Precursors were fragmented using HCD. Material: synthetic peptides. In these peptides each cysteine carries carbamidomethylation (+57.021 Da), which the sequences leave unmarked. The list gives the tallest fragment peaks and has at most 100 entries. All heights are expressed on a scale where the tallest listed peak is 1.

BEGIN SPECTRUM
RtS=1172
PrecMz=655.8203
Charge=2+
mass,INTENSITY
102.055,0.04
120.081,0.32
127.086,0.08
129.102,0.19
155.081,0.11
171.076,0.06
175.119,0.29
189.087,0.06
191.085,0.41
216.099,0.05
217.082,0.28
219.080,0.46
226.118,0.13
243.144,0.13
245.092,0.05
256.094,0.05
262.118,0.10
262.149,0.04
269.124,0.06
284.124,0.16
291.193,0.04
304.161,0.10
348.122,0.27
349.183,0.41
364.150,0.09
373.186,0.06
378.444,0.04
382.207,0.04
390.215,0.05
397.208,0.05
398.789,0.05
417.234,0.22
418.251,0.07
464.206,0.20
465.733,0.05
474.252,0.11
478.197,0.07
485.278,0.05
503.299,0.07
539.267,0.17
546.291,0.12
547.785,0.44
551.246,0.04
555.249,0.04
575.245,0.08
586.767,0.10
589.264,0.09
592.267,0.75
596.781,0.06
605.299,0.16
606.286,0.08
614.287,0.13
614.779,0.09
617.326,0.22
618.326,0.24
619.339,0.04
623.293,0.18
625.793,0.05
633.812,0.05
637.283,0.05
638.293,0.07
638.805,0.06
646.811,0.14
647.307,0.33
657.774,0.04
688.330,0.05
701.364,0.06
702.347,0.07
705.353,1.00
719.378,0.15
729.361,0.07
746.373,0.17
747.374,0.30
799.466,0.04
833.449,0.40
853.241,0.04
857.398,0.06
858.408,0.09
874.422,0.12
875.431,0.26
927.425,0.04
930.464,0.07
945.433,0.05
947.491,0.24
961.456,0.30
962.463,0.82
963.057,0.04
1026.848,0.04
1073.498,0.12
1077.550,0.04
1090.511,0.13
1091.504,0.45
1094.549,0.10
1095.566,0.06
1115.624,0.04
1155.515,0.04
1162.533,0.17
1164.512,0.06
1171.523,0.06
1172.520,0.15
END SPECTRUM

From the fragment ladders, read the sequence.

The precursor, m/z 655.8203 with charge state 2+, has neutral mass 1309.626 Da.

y ladder from the C-terminus, baseline water + proton = 19.018:
y1 175.119: +156.101 = R
y2 262.149: +87.030 = S
y3 349.183: +87.034 = S
y4 464.206: +115.023 = D
y5 592.267: +128.061 = Q
y6 705.353: +113.086 = L/I
y7 833.449: +128.096 = K
y8 947.491: +114.042 = N
y9 1094.549: +147.058 = F
Last y ion to whole peptide (MH+): 216.08 = a mass that would fit D + T, or E + S

b ions read from the N-terminal end; the starting point is a proton (1.007):
b2 217.082: +216.075 = a mass that would fit D + T, or E + S
b3 364.150: +147.068 = F
b4 478.197: +114.047 = N
b5 606.286: +128.089 = K
b6 719.378: +113.092 = L/I
b8 962.463: +243.085 = a mass that would fit D + Q, or E + N, or G + W
Beyond the last b ion, up to the whole peptide (MH+, less water): 330.16 = a gap of unknown composition

Together the steps give (216.075 Da)FNKLQDSSR, with each open stretch written as its mass. Mass does not tell L from I, so L stands for either.

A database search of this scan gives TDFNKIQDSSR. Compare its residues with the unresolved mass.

The gap of 216.075 is TD, calculated 216.075.
The whole peptide comes to 1309.626 Da, against 1309.626 measured.

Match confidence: 0.99
Fragment annotation:
y(6) 705.353
b(8) 962.463
y(5) 592.267
y(9)++ 547.785
y(3) 349.183
y(7) 833.449
precursor-NH3++ 647.307
immonium F 120.081
y(1) 175.119
b(2) 217.082
y(8) 947.491
y(7)++ 417.234
y(4) 464.206
y(9)-NH3++ 539.267
y(10)++ 605.299
b(6) 719.378
precursor-H2O++ 646.811
int(NK) 243.144
y(8)++ 474.252
int(FN) 262.118
y(9) 1094.549
b(3) 364.150
b(5)-NH3 589.264
y(5)-NH3 575.245
b(5) 606.286
b(6)-NH3 702.347
int(FNKI) 503.299
y(8)-NH3 930.464
b(4) 478.197
a(2) 189.087
y(10)-NH3++ 596.781
b(6)-H2O 701.364
y(8)-NH3++ 465.733
int(FNK) 390.215
b(8)-NH3 945.433
y(6)-NH3 688.330
y(9)-NH3 1077.550
y(2) 262.149